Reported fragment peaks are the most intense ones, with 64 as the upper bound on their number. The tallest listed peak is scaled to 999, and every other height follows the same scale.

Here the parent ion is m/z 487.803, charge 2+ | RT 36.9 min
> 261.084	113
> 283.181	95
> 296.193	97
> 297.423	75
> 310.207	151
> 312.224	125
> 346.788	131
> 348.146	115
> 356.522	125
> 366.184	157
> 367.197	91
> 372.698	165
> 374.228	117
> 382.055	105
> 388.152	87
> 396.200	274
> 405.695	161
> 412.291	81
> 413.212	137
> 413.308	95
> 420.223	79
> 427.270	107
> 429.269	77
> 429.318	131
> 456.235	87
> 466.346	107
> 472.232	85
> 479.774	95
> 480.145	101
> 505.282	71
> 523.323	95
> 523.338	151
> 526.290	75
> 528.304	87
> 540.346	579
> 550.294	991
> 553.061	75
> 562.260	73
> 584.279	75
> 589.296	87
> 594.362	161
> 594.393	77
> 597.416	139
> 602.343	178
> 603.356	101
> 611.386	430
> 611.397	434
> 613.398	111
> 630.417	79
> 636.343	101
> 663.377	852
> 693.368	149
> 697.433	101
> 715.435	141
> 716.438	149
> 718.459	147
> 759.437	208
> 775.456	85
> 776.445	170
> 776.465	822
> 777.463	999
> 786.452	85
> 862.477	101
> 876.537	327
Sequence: VVLLDFLR - 0.95
Calculated mass: 973.5961 Da; Share of listed intensity explained: 31%; Bond coverage: 4 of 7; Protein: FMN-binding negative transcriptional regulator (CA606_02110, A0A290MUE4); Observed mass: 973.591 Da; Order not shown by the fragments: F6-R8
Peaks accounted for:
b3	312.224
y7-H2O²⁺	429.269
b5	540.346
y4	550.294
y5	663.377
y6-NH3	759.437
y6	776.465

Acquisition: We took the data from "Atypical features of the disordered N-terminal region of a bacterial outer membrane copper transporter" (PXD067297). Source organism: Caulobacter vibrioides NA1000. Recorded for this sample: strain: NA1000; medium: PYE. Cleavage enzyme: trypsin. The spectra were recorded on timsTOF Pro.